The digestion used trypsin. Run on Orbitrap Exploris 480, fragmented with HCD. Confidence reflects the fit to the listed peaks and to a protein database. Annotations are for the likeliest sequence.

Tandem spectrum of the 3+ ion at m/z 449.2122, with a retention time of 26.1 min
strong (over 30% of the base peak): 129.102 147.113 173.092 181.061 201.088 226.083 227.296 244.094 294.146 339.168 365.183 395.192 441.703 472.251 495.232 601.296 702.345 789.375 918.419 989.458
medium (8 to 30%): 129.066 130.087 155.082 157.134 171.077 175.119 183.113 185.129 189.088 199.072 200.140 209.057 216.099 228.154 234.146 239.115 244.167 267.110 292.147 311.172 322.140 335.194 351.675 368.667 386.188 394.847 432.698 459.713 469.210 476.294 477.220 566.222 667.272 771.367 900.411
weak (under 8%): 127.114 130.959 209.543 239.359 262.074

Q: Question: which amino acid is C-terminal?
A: Lysine (K).

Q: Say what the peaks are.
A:
147.113,y1
234.146,y2
335.194,y3
472.251,y4
601.296,y5
702.345,y6
351.675,y6²⁺
789.375,y7
395.192,y7²⁺
918.419,y8
459.713,y8²⁺
989.458,y9
495.232,y9²⁺
244.094,b2
129.102,y1-H2O
130.087,y1-NH3
292.147,y5-H2O²⁺
771.367,y7-H2O
386.188,y7-H2O²⁺
900.411,y8-H2O
226.083,b2-H2O
339.168,b3-H2O
216.099,a2
157.134,int. LA-CO
171.077,int. ST-H2O
173.092,int. AE-CO
185.129,int. LA
189.088,int. ST
201.088,int. AE
239.115,int. HT
267.110,int. EH

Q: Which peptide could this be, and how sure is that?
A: ENLAESTEHTSK
Match probability: 99%

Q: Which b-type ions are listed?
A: b2.

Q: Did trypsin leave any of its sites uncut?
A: There are none.